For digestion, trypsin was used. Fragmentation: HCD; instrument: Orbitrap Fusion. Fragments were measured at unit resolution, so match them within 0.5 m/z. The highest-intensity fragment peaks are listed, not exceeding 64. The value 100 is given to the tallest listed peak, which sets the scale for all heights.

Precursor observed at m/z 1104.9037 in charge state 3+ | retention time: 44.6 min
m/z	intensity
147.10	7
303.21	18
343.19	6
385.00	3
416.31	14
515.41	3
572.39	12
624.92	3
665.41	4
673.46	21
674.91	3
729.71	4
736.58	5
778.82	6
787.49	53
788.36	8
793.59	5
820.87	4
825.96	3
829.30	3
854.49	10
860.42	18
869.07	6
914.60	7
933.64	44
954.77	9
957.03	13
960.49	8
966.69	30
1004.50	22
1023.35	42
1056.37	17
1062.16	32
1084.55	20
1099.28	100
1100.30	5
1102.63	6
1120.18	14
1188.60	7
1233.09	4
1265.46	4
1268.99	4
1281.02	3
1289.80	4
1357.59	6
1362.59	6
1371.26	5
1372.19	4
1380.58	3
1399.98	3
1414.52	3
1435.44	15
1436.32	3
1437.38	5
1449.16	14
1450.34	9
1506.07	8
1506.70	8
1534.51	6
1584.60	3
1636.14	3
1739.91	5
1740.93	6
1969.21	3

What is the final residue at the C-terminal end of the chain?
K = lysine.

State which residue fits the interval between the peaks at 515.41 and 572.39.
Delta = 56.98; match: glycine (G) (residue mass 57.02).

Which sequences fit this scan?
EGRVPLHTLRADIDYNTSEAHTTYGVIGVK - firm

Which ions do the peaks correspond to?
y1	147.10
y3	303.21
b3	343.19
y4	416.31
y5	515.41
y6	572.39
b12^2	673.46
b14^2	787.49
b23-H2O^3 or b23-NH3^3	854.49
b15^2	869.07
b25^3	933.64
b26^3	966.69
b27^3	1004.50
b28^3	1023.35
y29^3	1062.16
b19^2	1084.55
precursor-H2O^3	1099.28
b20^2	1120.18
b21^2	1188.60
b23^2	1289.80
b24^2	1371.26
b25^2	1399.98
b26^2	1449.16
b27^2	1506.07
b28^2	1534.51
y16	1739.91
y16+i	1740.93

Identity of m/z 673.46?
The peak at m/z 673.46 is the ion b12^2, which here means the first 12 residues (EGRVPLHTLRAD), charge 2+.